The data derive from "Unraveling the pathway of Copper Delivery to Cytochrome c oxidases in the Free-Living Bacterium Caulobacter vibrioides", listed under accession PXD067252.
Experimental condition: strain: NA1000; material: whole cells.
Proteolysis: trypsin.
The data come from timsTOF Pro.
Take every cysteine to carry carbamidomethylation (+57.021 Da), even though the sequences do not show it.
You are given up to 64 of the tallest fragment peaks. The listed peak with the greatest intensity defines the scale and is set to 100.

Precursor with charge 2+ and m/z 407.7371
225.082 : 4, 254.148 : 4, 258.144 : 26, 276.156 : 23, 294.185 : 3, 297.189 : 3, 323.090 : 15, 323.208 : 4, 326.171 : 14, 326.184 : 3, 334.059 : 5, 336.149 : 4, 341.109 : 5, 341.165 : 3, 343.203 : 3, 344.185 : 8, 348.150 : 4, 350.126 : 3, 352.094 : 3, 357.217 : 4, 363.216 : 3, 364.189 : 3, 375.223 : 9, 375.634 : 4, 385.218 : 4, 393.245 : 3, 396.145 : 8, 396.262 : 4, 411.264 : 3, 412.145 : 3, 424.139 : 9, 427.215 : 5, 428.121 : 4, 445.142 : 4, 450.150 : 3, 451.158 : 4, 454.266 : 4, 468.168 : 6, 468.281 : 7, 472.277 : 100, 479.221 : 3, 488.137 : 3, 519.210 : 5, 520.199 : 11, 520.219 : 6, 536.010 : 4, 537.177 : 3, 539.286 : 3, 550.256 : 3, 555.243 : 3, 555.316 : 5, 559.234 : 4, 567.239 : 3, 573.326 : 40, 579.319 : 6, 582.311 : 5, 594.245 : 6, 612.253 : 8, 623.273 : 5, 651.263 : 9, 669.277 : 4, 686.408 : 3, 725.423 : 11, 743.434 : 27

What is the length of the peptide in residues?
Its length is 8 residues.

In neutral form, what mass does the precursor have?
The calculation (m/z − 1.00728) × 2 returns 813.460 Da.

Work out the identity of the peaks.
276.156 y(2) +EK | 375.223 y(3) +V | 472.277 y(4) +P | 573.326 y(5) +T | 686.408 y(6) +L | 743.434 y(7) +G | 258.144 y(2)-H2O | 357.217 y(3)-H2O | 454.266 y(4)-H2O | 555.316 y(5)-H2O | 725.423 y(7)-H2O | 363.216 y(7)-H2O^2 | 326.171 internal PVE | 411.264 internal LTPV

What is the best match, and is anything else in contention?
AGLTPVEK
Confidence: confident
Other contenders: nothing close

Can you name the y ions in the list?
y2, y3, y4, y5, y6 and y7.

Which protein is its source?
E1-E2 cation pump ATPase fixI (fixI, A0A0H3C6P0), residues 591 to 598.

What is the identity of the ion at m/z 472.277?
m/z 472.277, ion y(4), the last 4 residues (PVEK), charge 1+.